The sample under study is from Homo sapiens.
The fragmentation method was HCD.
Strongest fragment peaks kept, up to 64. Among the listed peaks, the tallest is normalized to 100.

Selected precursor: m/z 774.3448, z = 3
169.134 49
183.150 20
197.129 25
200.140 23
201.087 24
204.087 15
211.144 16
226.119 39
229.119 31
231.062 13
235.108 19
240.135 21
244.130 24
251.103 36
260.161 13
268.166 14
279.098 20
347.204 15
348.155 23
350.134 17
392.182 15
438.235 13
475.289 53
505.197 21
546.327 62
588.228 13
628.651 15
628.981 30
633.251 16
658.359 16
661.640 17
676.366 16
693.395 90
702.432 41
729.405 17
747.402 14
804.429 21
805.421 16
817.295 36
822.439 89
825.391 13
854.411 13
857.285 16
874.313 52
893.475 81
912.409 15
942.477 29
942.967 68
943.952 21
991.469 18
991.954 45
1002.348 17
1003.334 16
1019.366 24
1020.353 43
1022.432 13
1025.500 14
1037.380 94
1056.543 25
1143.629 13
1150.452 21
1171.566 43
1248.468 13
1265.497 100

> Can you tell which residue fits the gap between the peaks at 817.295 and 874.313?
Spacing 57.018 -> glycine (G), residue mass 57.021.

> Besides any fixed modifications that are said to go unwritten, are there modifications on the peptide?
No, nothing to report.

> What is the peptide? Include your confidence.
DDDKNNDGYIDYAEFAKSLQ
Confidence: 99%

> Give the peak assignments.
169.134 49 unassigned
183.150 20 unassigned
197.129 25 unassigned
200.140 23 AK internal
201.087 24 AE internal
204.087 15 unassigned
211.144 16 unassigned
226.119 39 unassigned
229.119 31 ID internal
231.062 13 b2+
235.108 19 YA internal
240.135 21 unassigned
244.130 24 DK internal
251.103 36 DY-CO internal
260.161 13 y2+
268.166 14 unassigned
279.098 20 DY internal
347.204 15 y6++
348.155 23 AEF internal
350.134 17 DYA internal
392.182 15 YID internal
438.235 13 y8-H2O++
475.289 53 y4+
505.197 21 unassigned
546.327 62 y5+
588.228 13 b5+
628.651 15 unassigned
628.981 30 unassigned
633.251 16 b11++
658.359 16 unassigned
661.640 17 unassigned
676.366 16 y6-NH3+
693.395 90 y6+
702.432 41 unassigned
729.405 17 unassigned
747.402 14 unassigned
804.429 21 y7-H2O+
805.421 16 unassigned
817.295 36 b7+
822.439 89 y7+
825.391 13 unassigned
854.411 13 unassigned
857.285 16 b8-NH3+
874.313 52 b8+
893.475 81 y8+
912.409 15 unassigned
942.477 29 unassigned
942.967 68 unassigned
943.952 21 unassigned
991.469 18 unassigned
991.954 45 unassigned
1002.348 17 unassigned
1003.334 16 unassigned
1019.366 24 b9-H2O+
1020.353 43 b9-NH3+
1022.432 13 b18-H2O++
1025.500 14 unassigned
1037.380 94 b9+
1056.543 25 y9+
1143.629 13 unassigned
1150.452 21 unassigned
1171.566 43 y10+
1248.468 13 b11-NH3+
1265.497 100 b11+